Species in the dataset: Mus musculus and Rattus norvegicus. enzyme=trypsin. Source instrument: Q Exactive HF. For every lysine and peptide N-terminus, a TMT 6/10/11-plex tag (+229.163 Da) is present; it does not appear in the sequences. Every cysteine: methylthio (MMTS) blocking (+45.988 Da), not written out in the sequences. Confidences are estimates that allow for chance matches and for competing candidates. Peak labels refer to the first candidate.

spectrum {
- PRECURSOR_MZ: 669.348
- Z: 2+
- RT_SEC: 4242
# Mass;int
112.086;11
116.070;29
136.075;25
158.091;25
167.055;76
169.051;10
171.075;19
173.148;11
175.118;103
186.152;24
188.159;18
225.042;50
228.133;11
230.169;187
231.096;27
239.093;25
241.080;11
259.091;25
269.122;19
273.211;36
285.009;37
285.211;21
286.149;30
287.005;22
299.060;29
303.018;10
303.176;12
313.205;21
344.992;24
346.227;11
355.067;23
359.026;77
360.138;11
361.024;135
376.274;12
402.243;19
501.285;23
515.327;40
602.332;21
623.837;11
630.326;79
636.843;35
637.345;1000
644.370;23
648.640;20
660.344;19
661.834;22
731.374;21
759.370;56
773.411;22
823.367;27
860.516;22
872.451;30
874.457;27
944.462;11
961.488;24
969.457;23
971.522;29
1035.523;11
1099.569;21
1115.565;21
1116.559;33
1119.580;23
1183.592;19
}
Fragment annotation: 112.086: Imm-R-NH3 | 158.091: y1-NH3 | 175.118: y1 | 230.169: cleaved tag | 286.149: y2-NH3 | 303.176: y2 | 402.243: y3 | 501.285: b3-CH4SO | 515.327: y4 | 630.326: b4-CH4SO | 637.345: prec-CH4SO++ | 644.370: y5 | 660.344: prec-H2O++ | 759.370: b5-CH4SO | 773.411: y6 | 823.367: b5 | 872.451: b6-CH4SO | 874.457: y7 | 944.462: y8-NH3 | 961.488: y8 | 971.522: b7-CH4SO | 1035.523: b7 | 1099.569: b8-CH4SO
Rank 1: M[+15.9949]STEEIVQR
Confidence: 0.90
Formula: C52[13C]4H97N14[15N]O20S; Theoretical neutral mass: 1336.6860 Da; Cleavages seen: 8 of 8; Residues whose order the peaks leave open: none